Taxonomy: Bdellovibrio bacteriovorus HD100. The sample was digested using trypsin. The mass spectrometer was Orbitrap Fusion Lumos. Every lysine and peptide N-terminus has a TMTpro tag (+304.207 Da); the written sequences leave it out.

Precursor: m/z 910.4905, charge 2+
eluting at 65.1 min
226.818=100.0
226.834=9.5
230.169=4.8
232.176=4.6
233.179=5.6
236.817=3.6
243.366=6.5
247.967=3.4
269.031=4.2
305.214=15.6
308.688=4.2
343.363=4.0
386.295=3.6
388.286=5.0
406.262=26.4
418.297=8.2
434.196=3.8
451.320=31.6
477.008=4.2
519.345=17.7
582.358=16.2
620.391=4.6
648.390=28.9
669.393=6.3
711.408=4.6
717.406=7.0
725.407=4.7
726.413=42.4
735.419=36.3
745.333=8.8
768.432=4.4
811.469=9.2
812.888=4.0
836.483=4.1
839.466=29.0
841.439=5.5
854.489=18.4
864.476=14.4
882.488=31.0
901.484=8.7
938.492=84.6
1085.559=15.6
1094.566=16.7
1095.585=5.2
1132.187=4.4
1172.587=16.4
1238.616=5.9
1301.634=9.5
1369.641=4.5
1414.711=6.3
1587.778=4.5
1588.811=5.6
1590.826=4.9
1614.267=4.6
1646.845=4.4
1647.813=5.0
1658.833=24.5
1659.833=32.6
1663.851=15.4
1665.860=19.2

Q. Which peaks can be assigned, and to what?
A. 451.320 -> y1 +K; 582.358 -> y2 +M; 669.393 -> y3 +S; 726.413 -> y4 +G; 841.439 -> y5 +D; 938.492 -> y6 +P; 1085.559 -> y7 +F; 1172.587 -> y8 +S; 1301.634 -> y9 +E; 1414.711 -> y10 +I; 406.262 -> b1 +T; 519.345 -> b2 +I; 648.390 -> b3 +E; 735.419 -> b4 +S; 882.488 -> b5 +F; 1094.566 -> b7 +PD; 1238.616 -> b9 +GS; 717.406 -> b4-H2O; 864.476 -> b5-H2O; 620.391 -> a3; 854.489 -> a5; 901.484 -> parent-H2O^2+; 305.214 -> intact tag

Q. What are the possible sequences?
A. TIESFPDGSMK
ID confidence: 99%

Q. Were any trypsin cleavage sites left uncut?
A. The peptide contains none.

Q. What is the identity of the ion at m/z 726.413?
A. m/z 726.413 corresponds to y4, i.e. the last 4 residues (GSMK), charge 1+.

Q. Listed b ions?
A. b1, b2, b3, b4, b5, b7 and b9.